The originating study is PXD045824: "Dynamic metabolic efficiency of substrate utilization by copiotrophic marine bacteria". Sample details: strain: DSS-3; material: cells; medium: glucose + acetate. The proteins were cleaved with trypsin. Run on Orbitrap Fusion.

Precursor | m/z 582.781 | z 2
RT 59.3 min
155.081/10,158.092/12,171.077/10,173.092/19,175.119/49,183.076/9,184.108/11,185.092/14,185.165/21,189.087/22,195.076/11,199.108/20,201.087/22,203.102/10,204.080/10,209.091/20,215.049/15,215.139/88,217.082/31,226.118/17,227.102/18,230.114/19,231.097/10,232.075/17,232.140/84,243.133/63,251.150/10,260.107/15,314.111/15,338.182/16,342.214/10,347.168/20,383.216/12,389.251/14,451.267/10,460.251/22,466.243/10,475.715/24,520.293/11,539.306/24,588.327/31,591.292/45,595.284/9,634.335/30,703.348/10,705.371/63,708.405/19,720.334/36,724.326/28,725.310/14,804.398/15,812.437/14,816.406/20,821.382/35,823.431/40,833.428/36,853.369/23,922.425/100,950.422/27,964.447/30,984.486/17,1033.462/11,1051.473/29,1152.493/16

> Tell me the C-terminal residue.
R, arginine.

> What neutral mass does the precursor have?
Using (m/z − 1.00728) × 2, the mass is 1163.547 Da.

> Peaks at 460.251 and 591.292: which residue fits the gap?
The residue mass of methionine (M) is 131.040, which matches the gap of 131.041.

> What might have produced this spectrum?
IETTEMIDGR (almost certain)

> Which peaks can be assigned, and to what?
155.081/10 n/a,158.092/12 y1-NH3,171.077/10 n/a,173.092/19 n/a,175.119/49 y1,183.076/9 n/a,184.108/11 n/a,185.092/14 n/a,185.165/21 n/a,189.087/22 n/a,195.076/11 n/a,199.108/20 n/a,201.087/22 n/a,203.102/10 n/a,204.080/10 n/a,209.091/20 n/a,215.049/15 n/a,215.139/88 a2,217.082/31 n/a,226.118/17 n/a,227.102/18 n/a,230.114/19 n/a,231.097/10 n/a,232.075/17 n/a,232.140/84 y2,243.133/63 b2,251.150/10 n/a,260.107/15 n/a,314.111/15 n/a,338.182/16 n/a,342.214/10 n/a,347.168/20 y3,383.216/12 n/a,389.251/14 n/a,451.267/10 n/a,460.251/22 y4,466.243/10 n/a,475.715/24 n/a,520.293/11 n/a,539.306/24 n/a,588.327/31 n/a,591.292/45 y5,595.284/9 n/a,634.335/30 n/a,703.348/10 n/a,705.371/63 n/a,708.405/19 n/a,720.334/36 y6,724.326/28 n/a,725.310/14 n/a,804.398/15 n/a,812.437/14 n/a,816.406/20 n/a,821.382/35 y7,823.431/40 n/a,833.428/36 n/a,853.369/23 n/a,922.425/100 y8,950.422/27 n/a,964.447/30 n/a,984.486/17 n/a,1033.462/11 y9-H2O,1051.473/29 y9,1152.493/16 n/a

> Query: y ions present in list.
y1, y2, y3, y4, y5, y6, y7, y8 and y9.